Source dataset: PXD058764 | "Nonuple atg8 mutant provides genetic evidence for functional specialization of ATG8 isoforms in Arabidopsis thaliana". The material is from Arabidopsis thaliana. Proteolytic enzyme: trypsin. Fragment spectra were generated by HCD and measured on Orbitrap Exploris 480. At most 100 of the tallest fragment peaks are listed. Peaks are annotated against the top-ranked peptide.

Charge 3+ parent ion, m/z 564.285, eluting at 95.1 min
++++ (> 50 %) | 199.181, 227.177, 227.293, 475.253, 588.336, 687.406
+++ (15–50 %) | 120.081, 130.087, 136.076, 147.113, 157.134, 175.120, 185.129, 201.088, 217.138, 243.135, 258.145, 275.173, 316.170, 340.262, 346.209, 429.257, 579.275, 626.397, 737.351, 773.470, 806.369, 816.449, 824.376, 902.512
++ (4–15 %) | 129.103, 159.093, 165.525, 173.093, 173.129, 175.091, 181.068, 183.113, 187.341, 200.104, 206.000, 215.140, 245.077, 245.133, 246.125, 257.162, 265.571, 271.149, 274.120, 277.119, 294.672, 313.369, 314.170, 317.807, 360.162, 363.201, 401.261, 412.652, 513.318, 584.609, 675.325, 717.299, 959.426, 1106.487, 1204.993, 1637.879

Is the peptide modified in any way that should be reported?
Negative.

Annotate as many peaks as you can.
y1 +K = 147.113, y2 +Q = 275.173, y3 +A = 346.209, y4 +E = 475.253, y5 +L = 588.336, y5 2+ = 294.672, y6 +V = 687.406, y7 +E = 816.449, b2 +LA = 185.129, b3 +M = 316.170, b4 +L = 429.257, b6 +MD = 675.325, y1-H2O = 129.103, y1-NH3 = 130.087, y2-H2O = 257.162, y2-NH3 = 258.145, a2 = 157.134, a4 = 401.261, internal LEA = 314.170, internal LMD = 360.162

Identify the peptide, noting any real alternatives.
- LAMLMDEAEVLEAQK, 99%

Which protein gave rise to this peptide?
(thale cress) hypothetical protein (AT9943_LOCUS10325, A0A5S9XAE5), residues 369 to 383; it is shared, with other genes numbering 9.

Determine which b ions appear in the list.
b2, b3, b4 and b6.

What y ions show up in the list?
y1, y2, y3, y4, y5, y6 and y7.